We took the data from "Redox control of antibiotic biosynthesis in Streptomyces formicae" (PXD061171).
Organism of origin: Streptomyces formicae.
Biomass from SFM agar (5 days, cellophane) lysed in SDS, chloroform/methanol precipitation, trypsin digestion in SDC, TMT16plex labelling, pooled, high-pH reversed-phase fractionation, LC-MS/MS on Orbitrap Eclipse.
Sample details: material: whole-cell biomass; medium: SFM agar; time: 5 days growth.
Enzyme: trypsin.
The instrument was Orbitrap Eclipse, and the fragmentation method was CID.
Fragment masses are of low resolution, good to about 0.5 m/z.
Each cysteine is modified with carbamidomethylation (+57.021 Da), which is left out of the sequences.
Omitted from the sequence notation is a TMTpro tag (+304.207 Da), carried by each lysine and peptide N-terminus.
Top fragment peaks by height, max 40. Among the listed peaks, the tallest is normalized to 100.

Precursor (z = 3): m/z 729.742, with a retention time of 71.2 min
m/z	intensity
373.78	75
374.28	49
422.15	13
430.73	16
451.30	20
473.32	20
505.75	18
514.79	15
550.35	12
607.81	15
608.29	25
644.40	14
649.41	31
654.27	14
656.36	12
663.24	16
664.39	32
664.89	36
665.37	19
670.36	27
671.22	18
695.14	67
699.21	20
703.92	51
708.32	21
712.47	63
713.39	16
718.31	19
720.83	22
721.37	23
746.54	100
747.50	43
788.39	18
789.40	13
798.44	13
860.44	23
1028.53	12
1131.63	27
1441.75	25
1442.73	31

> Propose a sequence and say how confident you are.
GPPELTEADLNPPTK
Conf.: firm, 99%

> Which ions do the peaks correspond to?
451.30 (y1 +K), 649.41 (y3 +PT), 746.54 (y4 +P), 373.78 (y4^2), 860.44 (y5 +N), 430.73 (y5^2), 695.14 (y10^2), 798.44 (b5), 1028.53 (b7 +TE), 514.79 (b7^2), 550.35 (b8^2 +A), 608.29 (b9^2 +D), 664.39 (b10^2 +L), 1441.75 (b11 +N), 721.37 (b11^2), 505.75 (b7-18^2), 712.47 (b11-18^2), 747.50 (y4 M+1)

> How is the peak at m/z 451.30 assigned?
The peak at m/z 451.30 is the ion y1, which here means the last residue (K), charge 1+.